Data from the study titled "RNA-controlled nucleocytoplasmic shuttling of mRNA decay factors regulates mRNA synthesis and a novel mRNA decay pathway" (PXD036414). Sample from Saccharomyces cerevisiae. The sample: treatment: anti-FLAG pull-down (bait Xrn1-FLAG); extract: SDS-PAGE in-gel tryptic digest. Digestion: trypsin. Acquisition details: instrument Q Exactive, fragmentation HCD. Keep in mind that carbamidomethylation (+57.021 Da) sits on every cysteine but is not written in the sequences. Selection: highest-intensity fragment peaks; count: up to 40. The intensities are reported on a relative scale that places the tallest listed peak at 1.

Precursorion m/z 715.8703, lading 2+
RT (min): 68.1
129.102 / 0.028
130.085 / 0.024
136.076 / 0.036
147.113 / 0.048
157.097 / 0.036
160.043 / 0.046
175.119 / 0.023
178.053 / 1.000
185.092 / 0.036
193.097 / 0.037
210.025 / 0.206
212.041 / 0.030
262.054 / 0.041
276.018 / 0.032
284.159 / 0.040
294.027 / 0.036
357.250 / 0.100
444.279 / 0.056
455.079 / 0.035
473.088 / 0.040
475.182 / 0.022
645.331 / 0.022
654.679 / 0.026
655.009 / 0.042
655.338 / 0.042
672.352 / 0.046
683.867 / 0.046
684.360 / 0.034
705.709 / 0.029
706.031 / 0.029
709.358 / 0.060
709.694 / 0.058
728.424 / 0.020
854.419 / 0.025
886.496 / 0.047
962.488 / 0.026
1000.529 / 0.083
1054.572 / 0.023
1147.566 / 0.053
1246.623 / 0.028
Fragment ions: 147.113 (y1); 357.250 (y3); 444.279 (y4); 728.424 (y7); 886.496 (y9); 1000.529 (y10); 1147.566 (y11); 1246.623 (y12); 672.352 (y13 2+); 185.092 (b2); 284.159 (b3); 129.102 (y1-H2O); 130.085 (y1-NH3); 157.097 (a2); 683.867 (p-CH4SO 2+)
Sequence: SPVM(ox)NSAANVSPLK
Match confidence: high, 99%
Theoretical neutral mass: 1429.7235 Da; Error: +1.8 ppm; Matched intensity: 26%; Backbone bonds with an ion: 9 of 13